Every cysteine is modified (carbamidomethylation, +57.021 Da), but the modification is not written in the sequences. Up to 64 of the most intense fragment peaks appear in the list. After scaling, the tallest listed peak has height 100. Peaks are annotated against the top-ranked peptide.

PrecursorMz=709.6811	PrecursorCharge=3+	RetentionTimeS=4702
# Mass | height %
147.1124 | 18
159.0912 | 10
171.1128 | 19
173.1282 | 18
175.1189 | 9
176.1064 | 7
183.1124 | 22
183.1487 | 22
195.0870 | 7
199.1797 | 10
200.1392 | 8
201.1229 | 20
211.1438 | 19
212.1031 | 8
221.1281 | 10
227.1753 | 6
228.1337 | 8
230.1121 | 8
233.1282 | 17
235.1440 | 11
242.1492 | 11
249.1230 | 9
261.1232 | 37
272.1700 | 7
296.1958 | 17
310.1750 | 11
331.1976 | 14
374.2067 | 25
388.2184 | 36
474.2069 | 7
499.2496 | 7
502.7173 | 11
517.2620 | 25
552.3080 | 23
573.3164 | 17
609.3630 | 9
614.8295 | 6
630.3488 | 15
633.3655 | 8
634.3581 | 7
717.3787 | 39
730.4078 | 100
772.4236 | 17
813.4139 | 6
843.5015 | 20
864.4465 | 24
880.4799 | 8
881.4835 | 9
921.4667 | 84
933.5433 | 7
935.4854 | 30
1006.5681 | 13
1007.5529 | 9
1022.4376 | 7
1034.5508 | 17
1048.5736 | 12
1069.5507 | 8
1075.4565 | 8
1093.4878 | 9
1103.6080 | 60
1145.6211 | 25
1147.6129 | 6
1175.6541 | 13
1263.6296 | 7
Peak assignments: y1 (147.1124), y3 (331.1976), y4 (388.2184), y5 (517.2620), y6 (630.3488), y7 (717.3787), y8 (864.4465), y9 (921.4667), y10 (1034.5508), b2 (249.1230), b10 (1022.4376), b11 (1093.4878), y5-H2O (499.2496), a2 (221.1281), int. TGA-H2O (212.1031), int. TGA (230.1121), int. GAL (242.1492)
Suggested sequence: FTVDTNGETGALGFSIEGPSK
Probability: 99%
Other candidates: none in contention
Chemical formula: C93H143N23O34
Precursor error: +2.2 ppm
Backbone bonds with an ion: 11 of 20
Precursor neutral mass: 2126.021 Da
Stretches of unproven order: F1-T2, V3-G10, P19-S20

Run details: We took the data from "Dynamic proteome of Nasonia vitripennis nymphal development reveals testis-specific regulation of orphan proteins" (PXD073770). Biological source: Nasonia vitripennis. The protease used was trypsin. Mass spectrometer used: Q Exactive HF.